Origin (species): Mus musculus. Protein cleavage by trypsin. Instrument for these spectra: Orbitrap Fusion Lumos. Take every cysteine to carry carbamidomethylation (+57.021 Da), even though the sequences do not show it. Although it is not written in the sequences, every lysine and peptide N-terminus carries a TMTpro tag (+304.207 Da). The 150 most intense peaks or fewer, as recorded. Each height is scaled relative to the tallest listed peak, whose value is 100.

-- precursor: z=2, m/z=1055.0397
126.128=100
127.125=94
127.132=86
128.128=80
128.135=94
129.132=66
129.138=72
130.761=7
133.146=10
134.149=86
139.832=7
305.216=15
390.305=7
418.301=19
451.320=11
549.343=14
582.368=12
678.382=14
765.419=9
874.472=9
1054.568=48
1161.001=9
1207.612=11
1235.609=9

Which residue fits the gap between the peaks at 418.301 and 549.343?
The gap amounts to 131.042; the matching residue is methionine (M) at residue mass 131.040.

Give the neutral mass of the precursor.
A neutral mass of 2108.065 Da follows from (m/z − 1.00728) × 2.

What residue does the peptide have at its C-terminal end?
Lysine (K).

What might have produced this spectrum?
1) LMESHGFEEYMK - very high

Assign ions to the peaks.
451.320 → y1
582.368 → y2
874.472 → y4
1207.612 → y7
418.301 → b1
549.343 → b2
678.382 → b3
765.419 → b4
1235.609 → b8
390.305 → a1
305.216 → whole tag
126.128 → reporter
127.125 → reporter
127.132 → reporter
128.128 → reporter
128.135 → reporter
129.132 → reporter
129.138 → reporter
133.146 → reporter
134.149 → reporter

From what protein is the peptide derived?
Fatty acid-binding protein 5 (Fabp5, Q05816), residues 13 to 24.